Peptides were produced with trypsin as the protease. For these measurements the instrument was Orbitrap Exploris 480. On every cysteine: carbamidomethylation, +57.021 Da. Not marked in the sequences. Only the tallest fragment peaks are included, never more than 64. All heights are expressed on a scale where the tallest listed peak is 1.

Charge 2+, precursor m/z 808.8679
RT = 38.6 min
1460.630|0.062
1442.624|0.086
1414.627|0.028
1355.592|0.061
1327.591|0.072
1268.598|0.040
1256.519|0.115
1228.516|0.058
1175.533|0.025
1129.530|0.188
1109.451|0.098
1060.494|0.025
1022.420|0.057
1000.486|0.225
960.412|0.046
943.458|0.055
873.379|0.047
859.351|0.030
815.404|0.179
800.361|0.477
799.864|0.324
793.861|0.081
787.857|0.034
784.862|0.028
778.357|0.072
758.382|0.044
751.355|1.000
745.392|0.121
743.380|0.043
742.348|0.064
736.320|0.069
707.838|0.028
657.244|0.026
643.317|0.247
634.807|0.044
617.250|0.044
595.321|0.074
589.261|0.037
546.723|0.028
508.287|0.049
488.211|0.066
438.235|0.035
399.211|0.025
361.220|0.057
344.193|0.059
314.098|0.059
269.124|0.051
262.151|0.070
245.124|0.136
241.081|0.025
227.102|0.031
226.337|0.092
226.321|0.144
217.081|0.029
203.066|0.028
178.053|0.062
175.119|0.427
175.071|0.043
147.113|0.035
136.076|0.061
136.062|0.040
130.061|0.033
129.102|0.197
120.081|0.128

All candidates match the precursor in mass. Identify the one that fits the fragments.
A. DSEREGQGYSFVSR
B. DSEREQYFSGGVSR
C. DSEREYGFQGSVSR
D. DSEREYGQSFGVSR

(A)
How many b and y ions match? 22 for A, 14 for B, 14 for C and 14 for D.

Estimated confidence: 99%
Fragment assignments:
mz,ion
120.081,immonium F
136.076,immonium Y
175.071,a2+
175.119,y1+
203.066,b2+
217.081,internal SE
245.124,y2-NH3+
262.151,y2+
314.098,b3-H2O+
344.193,y3-NH3+
361.220,y3+
488.211,b4+
508.287,y4+
589.261,a5+
595.321,y5+
617.250,b5+
634.807,y11-NH3++
643.317,y11++
657.244,b6-NH3+
707.838,y12++
742.348,y13-H2O++
751.355,y13++
758.382,y6+
799.864,p-H2O++
800.361,p-NH3++
815.404,y7+
859.351,b8+
943.458,y8+
1000.486,y9+
1022.420,b9+
1109.451,b10+
1129.530,y10+
1228.516,a11+
1256.519,b11+
1268.598,y11-NH3+
1327.591,a12+
1355.592,b12+
1414.627,a13+
1442.624,b13+